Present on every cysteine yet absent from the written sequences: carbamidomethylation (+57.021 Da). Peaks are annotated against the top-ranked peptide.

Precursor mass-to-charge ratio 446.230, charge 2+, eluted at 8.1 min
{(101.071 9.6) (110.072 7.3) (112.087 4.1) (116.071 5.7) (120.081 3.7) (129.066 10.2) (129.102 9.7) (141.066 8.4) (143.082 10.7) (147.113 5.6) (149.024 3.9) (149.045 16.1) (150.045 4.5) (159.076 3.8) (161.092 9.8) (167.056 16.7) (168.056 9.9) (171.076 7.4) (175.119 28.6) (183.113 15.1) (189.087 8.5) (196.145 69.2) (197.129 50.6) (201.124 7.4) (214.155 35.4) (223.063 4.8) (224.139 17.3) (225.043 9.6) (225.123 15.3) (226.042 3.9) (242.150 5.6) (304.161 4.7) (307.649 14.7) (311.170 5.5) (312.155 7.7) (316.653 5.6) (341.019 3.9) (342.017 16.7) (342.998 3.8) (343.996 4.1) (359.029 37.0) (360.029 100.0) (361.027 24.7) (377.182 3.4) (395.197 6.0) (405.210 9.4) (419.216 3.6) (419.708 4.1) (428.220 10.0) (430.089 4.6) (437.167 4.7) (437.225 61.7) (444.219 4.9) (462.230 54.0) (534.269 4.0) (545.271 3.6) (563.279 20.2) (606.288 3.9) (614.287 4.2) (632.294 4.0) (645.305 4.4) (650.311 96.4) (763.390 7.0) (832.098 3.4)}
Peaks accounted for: 650.311 (y6), 437.225 (prec-H2O++), 462.230 (y4), 214.155 (a2), 175.119 (y1), 563.279 (y5), 224.139 (b2-H2O), 225.123 (b2-NH3), 183.113 (internal LS-H2O), 161.092 (internal ST-CO), 101.071 (a1), 405.210 (y3), 189.087 (internal ST), 141.066 (internal TG-H2O), 312.155 (b3-NH3), 201.124 (internal LS), 171.076 (internal ST-H2O), 763.390 (y7), 316.653 (y6-H2O++), 242.150 (b2), 311.170 (b3-H2O), 444.219 (y4-H2O), 304.161 (y2), 112.087 (immonium R-NH3), 632.294 (y6-H2O), 159.076 (internal TG), 545.271 (y5-H2O)
Match: QLSTGTER
Probability correct: 99%
Modified residues: none
Molecular formula: C35H62N12O15
Theoretical neutral mass: 890.4458 Da
Explained intensity: 48%
Bond coverage: 7 of 7
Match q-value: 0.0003
From protein: Complement C3 isoform X1 (LOC106564830, A0A1S3L7F1)
Residues: 1408-1415
Protein's organism: Salmo salar
Neutral mass: 890.445 Da
Stretches of unproven order: none

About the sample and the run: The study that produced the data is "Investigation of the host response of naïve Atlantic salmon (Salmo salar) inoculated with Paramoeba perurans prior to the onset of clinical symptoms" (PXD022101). Sample organism: Salmo salar. The sample: material: blood serum. Protein cleavage by trypsin. Which instrument and fragmentation? Q Exactive and HCD.